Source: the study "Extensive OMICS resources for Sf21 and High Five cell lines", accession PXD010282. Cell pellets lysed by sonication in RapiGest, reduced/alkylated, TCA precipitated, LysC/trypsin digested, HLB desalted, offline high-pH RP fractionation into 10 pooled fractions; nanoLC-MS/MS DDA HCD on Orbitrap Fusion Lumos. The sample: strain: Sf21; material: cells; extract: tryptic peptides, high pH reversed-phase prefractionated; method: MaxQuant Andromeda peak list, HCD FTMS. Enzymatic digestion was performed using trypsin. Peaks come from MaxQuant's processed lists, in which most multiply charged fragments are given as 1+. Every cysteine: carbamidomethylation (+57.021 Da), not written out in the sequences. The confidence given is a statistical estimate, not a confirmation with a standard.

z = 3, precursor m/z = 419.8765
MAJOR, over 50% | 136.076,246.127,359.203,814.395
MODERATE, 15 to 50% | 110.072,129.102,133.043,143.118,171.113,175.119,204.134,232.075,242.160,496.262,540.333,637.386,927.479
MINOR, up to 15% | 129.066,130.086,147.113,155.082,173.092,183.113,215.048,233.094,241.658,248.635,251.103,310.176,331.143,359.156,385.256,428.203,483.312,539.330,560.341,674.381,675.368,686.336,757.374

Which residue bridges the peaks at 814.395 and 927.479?
The two peaks differ by 113.084; this matches leucine or isoleucine (L/I), residue mass 113.084.

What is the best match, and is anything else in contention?
VACIGAW[+3.9949]HPSR
Estimated probability: 90%
Runners-up: none found

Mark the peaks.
{"814.395": "y(7)", "359.203": "y(3)", "143.118": "a(2)", "496.262": "y(4)", "133.043": "imm. C(cam)", "927.479": "y(8)", "175.119": "y(1)", "232.075": "internal AC", "171.113": "b(2)", "110.072": "imm. H", "757.374": "y(6)", "331.143": "b(3)", "686.336": "y(5)", "248.635": "y(4)^2+", "129.066": "internal GA"}

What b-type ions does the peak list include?
b2 and b3.

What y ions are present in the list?
y1, y3, y4, y5, y6, y7 and y8.

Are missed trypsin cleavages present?
No missed sites.

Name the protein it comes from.
Ribosomal protein L3 (LOC118273128, Q8WQI9, Spodoptera frugiperda), residues 251 to 261; it is shared, with other genes numbering 1.